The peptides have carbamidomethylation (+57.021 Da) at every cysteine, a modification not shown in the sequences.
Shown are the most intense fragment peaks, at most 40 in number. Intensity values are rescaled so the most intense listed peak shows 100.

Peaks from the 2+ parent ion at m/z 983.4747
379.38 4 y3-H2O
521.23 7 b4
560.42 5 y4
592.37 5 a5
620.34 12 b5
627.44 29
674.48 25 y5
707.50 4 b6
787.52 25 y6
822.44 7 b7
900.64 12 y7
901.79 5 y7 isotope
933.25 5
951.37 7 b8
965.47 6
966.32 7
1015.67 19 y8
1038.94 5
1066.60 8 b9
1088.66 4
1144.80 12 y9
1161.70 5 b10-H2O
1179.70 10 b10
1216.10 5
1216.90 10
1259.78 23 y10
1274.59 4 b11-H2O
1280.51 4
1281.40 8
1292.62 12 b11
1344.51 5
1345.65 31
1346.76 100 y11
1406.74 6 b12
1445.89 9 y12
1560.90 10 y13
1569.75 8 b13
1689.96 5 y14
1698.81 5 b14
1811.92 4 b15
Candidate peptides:
* YLEDVSDEDIINYEIK[Label:13C(6)15N(2)]	0.99
Mods: a heavy SILAC label on K16
Mass error: +0.1 ppm
Share of listed intensity explained: 75%
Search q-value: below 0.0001

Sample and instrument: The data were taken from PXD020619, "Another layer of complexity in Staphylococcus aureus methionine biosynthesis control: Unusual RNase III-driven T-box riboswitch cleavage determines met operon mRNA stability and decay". In terms of species, the sample is from Staphylococcus aureus subsp. aureus str. Newman. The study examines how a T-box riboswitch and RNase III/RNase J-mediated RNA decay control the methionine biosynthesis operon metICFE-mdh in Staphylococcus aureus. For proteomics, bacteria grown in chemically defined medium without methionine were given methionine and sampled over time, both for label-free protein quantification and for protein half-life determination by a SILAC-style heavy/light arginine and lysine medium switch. The digest was prepared with trypsin. Spectra were acquired by CID fragmentation. Expect fragment mass errors of up to 0.5 m/z.